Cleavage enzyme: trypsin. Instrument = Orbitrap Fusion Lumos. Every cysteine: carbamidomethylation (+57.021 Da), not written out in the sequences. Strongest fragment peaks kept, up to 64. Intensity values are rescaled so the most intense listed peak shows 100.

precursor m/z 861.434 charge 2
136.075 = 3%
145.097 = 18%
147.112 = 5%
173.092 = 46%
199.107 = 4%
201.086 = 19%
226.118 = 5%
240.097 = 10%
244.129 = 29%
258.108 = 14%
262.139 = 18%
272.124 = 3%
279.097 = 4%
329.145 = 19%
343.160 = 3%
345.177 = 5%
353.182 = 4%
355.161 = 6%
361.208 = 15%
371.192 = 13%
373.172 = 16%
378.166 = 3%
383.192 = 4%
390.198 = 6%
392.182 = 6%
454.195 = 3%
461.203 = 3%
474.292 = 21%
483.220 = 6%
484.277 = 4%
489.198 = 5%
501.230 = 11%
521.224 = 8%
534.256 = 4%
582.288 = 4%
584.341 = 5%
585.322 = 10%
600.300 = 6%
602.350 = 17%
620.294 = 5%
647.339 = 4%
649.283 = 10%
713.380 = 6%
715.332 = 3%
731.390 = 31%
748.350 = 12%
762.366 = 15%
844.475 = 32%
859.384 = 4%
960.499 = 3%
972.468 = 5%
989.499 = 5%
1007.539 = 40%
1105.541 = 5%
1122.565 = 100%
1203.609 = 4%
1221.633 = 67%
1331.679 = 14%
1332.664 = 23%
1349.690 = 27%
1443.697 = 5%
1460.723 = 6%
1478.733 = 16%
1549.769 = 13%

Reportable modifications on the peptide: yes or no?
No, none to report.

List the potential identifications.
TAAEQVDYLEQLVDK
Posterior probability: 99%
Other contenders: none

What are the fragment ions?
136.075: immonium Y, 145.097: a2, 147.112: y1, 173.092: b2, 201.086: internal AE, 226.118: b3-18, 240.097: internal EQ-18, 244.129: b3, 258.108: internal EQ, 262.139: y2, 272.124: internal AAE, 279.097: internal DY, 329.145: internal AEQ, 343.160: internal QVD, 345.177: a4, 353.182: internal LEQ-18, 355.161: b4-18, 361.208: y3, 371.192: internal LEQ, 373.172: b4, 378.166: internal VDY, 392.182: internal DYL, 474.292: y4, 483.220: b5-18, 484.277: internal LEQL, 501.230: b5, 521.224: internal DYLE, 534.256: internal YLEQ, 582.288: b6-18, 584.341: y5-18, 585.322: y5-17, 600.300: b6, 602.350: y5, 713.380: y6-18, 731.390: y6, 844.475: y7, 1007.539: y8, 1105.541: y9-17, 1122.565: y9, 1221.633: y10, 1331.679: y11-18, 1332.664: y11-17, 1349.690: y11, 1443.697: b13-17, 1460.723: b13, 1478.733: y12, 1549.769: y13

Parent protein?
Enolase (eno, O69174), residues 270 to 284; number of other genes with the same peptide: 2.

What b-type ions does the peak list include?
b2, b3, b4, b5, b6 and b13.

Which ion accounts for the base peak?
The ion at m/z 1122.565 is y9, corresponding to the last 9 residues (DYLEQLVDK), charge 1+.

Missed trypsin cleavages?
No, none.